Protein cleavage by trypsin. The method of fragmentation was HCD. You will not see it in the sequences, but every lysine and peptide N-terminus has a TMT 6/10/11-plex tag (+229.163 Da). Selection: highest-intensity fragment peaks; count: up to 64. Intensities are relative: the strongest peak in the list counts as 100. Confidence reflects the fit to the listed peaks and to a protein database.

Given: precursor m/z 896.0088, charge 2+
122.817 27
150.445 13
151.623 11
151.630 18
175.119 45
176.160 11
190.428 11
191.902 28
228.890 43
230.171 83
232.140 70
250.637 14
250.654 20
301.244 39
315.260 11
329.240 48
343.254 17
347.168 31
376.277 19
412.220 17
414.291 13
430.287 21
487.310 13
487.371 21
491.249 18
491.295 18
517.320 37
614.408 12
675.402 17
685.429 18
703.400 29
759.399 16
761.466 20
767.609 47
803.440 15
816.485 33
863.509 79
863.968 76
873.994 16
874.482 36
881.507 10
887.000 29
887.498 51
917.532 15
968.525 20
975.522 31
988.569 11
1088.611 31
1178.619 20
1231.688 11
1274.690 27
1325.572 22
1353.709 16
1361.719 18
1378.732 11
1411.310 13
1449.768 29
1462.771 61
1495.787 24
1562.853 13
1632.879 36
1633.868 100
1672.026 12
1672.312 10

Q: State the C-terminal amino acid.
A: It is arginine (R).

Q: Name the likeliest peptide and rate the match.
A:
- VTSWLTASTNVLNR: 0.90

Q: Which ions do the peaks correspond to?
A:
175.119 y(1)
803.440 y(7)
874.482 y(8)
975.522 y(9)
1088.611 y(10)
1274.690 y(11)
1361.719 y(12)
1462.771 y(13)
329.240 b(1)
430.287 b(2)
517.320 b(3)
703.400 b(4)
816.485 b(5)
917.532 b(6)
988.569 b(7)
301.244 a(1)
675.402 a(4)
887.000 p-H2O 2+
887.498 p-NH3 2+
230.171 whole tag

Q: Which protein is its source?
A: Rrf2 family transcriptional regulator (E6L36_02740, A0AB74IA75), residues 110 to 123.

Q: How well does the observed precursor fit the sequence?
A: m/z calculated: 896.0017. Resulting error: +7.9 ppm.

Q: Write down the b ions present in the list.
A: b1, b2, b3, b4, b5, b6 and b7.